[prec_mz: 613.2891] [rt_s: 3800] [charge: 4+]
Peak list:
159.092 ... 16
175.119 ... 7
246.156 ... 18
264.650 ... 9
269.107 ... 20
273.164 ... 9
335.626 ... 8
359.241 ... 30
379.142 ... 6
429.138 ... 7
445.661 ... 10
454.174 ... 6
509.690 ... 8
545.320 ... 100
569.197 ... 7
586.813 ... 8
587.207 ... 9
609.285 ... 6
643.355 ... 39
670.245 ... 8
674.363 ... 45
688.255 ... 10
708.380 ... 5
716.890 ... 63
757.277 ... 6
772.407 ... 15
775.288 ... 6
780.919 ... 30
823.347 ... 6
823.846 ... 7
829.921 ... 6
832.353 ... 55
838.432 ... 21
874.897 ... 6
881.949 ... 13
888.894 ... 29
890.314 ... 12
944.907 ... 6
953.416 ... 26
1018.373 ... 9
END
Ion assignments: 175.12 y_1, 246.16 y_2, 359.24 y_3, 545.32 y_4, 273.16 y_4++, 674.36 y_5, 586.81 y_9++, 643.36 y_10++, 716.89 y_11++, 780.92 y_12++, 838.43 y_13++, 881.95 y_14++, 269.11 b_2, 429.14 b_3, 587.21 b_5, 688.26 b_6, 775.29 b_7, 890.31 b_8, 445.66 b_8++, 1018.37 b_9, 509.69 b_9++, 832.35 b_14++, 888.89 b_15++, 953.42 b_16++, 264.65 y_4-NH3++, 708.38 y_11-NH3++, 772.41 y_12-NH3++, 829.92 y_13-NH3++, 569.20 b_5-H2O, 670.25 b_6-H2O, 335.63 b_6-H2O++, 757.28 b_7-H2O, 379.14 b_7-H2O++, 823.35 b_14-H2O++, 823.85 b_14-NH3++, 944.91 b_16-NH3++, 159.09 imm(W)
Rank 1: MHC(+57.02)GTTSDQFLRDNLEWLAR (confident, 98%)
Molecular formula: C104H160N32O33S2; Calculated mass: 2449.1267 Da; Precursor error: +0.2 ppm; Bonds covered: 15 of 19; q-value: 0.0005; Taxon: Homo sapiens; Specificity: one end was not made by the enzyme; Order not shown by the fragments: M1-H2, G4-T5, R12-N14

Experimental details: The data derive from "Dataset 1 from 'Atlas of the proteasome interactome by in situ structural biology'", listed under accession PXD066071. Species of origin: Homo sapiens. Enzyme used for proteolysis: trypsin. Mass spectrometer: Orbitrap Eclipse.